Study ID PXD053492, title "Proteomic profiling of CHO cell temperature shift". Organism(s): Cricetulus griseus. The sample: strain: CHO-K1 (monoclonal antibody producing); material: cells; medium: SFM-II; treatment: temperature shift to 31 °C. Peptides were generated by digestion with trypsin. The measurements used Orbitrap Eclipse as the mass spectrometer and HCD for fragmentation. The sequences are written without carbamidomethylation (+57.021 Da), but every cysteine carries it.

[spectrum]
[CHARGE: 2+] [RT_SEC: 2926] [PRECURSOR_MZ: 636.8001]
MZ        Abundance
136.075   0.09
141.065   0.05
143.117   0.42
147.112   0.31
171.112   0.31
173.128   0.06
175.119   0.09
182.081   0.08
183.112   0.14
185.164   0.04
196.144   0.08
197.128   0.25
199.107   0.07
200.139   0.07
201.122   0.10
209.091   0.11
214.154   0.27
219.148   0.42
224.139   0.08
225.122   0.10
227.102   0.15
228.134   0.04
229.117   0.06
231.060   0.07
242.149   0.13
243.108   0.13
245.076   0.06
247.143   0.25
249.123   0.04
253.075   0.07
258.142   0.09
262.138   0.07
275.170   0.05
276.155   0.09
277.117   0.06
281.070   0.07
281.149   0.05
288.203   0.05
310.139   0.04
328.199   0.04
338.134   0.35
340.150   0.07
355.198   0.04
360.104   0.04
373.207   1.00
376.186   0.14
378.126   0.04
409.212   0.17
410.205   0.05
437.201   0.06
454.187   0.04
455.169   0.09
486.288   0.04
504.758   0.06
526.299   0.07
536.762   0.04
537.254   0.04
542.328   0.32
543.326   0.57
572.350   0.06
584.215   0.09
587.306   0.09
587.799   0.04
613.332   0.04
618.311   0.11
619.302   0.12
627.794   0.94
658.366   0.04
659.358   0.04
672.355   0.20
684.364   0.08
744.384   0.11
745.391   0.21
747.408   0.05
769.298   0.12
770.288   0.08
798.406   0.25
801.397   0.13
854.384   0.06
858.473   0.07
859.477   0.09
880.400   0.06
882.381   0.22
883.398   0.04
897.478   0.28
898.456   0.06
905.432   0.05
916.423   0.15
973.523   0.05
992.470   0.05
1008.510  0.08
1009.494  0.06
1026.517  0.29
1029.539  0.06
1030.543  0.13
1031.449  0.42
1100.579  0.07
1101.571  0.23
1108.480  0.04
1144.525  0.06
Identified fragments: 147.112 y1 | 276.155 y2 | 373.207 y3 | 486.288 y4 | 672.355 y6 | 801.397 y7 | 916.423 y8 | 1031.449 y9 | 1144.525 y10 | 242.149 b2 | 258.142 y2-18 | 355.198 y3-18 | 224.139 b2-18 | 225.122 b2-17 | 340.150 b3-17 | 454.187 b4-18 | 584.215 b5-17 | 769.298 b7-18 | 770.288 b7-17 | 882.381 b8-18 | 1108.480 b10-18 | 214.154 a2 | 627.794 precursor-18^2 | 360.104 int DDE
First choice: QLDDEEGLPEK
Posterior probability: 0.99
Mods: none
Formula: C53H85N13O23
Precursor mass error: -1.9 ppm
Explained intensity: 35%
Precursor neutral mass: 1271.586 Da
Cleavage: one end was not made by the enzyme